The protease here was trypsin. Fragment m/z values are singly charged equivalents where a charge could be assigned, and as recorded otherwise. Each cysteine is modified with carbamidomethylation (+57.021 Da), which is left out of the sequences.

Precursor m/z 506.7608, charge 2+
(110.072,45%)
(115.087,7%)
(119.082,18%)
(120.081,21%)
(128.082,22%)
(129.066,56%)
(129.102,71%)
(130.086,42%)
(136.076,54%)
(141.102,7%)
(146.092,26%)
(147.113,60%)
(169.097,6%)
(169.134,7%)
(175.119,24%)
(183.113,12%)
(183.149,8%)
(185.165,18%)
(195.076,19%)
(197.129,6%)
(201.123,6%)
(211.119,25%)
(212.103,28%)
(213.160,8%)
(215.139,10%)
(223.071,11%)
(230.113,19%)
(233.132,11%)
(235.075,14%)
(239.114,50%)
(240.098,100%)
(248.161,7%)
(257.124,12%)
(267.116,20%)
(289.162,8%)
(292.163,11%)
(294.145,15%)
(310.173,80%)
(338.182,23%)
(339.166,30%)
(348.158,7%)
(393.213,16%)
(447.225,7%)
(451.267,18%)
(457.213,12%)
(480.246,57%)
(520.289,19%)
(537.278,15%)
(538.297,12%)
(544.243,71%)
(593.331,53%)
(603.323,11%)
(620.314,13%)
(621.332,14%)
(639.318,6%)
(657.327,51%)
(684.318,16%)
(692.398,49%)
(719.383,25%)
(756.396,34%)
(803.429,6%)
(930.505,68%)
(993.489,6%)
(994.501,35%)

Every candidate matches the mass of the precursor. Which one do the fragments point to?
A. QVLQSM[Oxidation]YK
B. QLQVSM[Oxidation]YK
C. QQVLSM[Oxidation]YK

C fits best. Counting the matched b and y ions gives 4 for A, 4 for B and 7 for C.

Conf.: 0.99
Peak assignments: y1 = 147.113, y2 = 310.173, y3 = 457.213, y4 = 544.243, y5 = 657.327, y6 = 756.396, b2 = 257.124, y1-H2O = 129.102, y1-NH3 = 130.086, y2-H2O = 292.163, y3-CH4SO = 393.213, y4-CH4SO = 480.246, y5-CH4SO = 593.331, y5-H2O = 639.318, y6-CH4SO = 692.398, b2-H2O = 239.114, b2-NH3 = 240.098, b3-H2O = 338.182, b3-NH3 = 339.166, b4-H2O = 451.267, b5-H2O = 538.297, int LSM[Oxidation] = 348.158, int VLSM[Oxidation] = 447.225, immonium Y = 136.076